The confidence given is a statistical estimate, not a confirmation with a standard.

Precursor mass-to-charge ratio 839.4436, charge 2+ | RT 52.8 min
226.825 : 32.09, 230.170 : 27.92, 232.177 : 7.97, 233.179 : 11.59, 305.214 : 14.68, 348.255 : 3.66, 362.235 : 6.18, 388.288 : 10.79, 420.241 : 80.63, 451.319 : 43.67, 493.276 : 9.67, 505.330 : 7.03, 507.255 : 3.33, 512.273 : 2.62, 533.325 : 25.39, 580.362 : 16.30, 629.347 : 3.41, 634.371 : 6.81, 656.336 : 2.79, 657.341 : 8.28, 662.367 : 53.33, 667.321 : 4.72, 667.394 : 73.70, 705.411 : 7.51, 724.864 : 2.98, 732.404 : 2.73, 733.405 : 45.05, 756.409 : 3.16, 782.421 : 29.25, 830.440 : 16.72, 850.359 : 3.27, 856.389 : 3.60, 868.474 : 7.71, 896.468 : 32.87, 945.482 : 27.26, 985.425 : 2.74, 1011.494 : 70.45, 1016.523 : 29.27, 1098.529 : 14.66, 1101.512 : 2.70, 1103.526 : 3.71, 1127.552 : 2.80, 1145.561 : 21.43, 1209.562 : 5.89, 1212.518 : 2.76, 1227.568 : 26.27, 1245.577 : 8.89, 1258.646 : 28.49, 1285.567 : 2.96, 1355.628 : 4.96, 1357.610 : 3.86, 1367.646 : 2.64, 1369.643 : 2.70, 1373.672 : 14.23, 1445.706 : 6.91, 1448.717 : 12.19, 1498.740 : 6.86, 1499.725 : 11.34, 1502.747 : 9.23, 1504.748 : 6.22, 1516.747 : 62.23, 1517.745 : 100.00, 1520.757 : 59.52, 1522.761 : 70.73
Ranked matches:
1. [+304.2071]-DIEAYDSEK[+304.2071]: 99%
Mods: a TMTpro tag on the N-terminus and a TMTpro tag on K9; Calculated monoisotopic mass: 1676.8754 Da; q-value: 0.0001; Protein: Protease (Bd1077, Q6MNZ5); Protein positions: 213-221; Species: Bdellovibrio bacteriovorus; Observed mass: 1676.873 Da
Marked peaks: 305.214 [tag ion], 420.241 [b1], 451.319 [y1], 505.330 [a2], 533.325 [b2], 580.362 [y2], 634.371 [a3], 662.367 [b3], 667.394 [y3], 705.411 [a4], 733.405 [b4], 782.421 [y4], 830.440 [precursor-H2O++], 868.474 [a5], 896.468 [b5], 945.482 [y5], 1011.494 [b6], 1016.523 [y6], 1098.529 [b7], 1127.552 [y7-H2O], 1145.561 [y7], 1209.562 [b8-H2O], 1227.568 [b8], 1258.646 [y8]

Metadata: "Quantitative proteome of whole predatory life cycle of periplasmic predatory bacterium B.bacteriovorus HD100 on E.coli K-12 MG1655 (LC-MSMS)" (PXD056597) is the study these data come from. organism=Bdellovibrio bacteriovorus HD100. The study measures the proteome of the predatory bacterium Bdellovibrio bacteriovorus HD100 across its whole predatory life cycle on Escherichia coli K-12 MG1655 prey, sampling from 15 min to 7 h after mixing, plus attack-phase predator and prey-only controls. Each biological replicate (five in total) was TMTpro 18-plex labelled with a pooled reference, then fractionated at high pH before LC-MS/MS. The sample: strain: HD100 and K-12 MG1655; material: cell pellet; genotype: wild type; medium: Ca/HEPES buffer. Peptides were generated by digestion with trypsin. Acquisition was done on Orbitrap Fusion Lumos.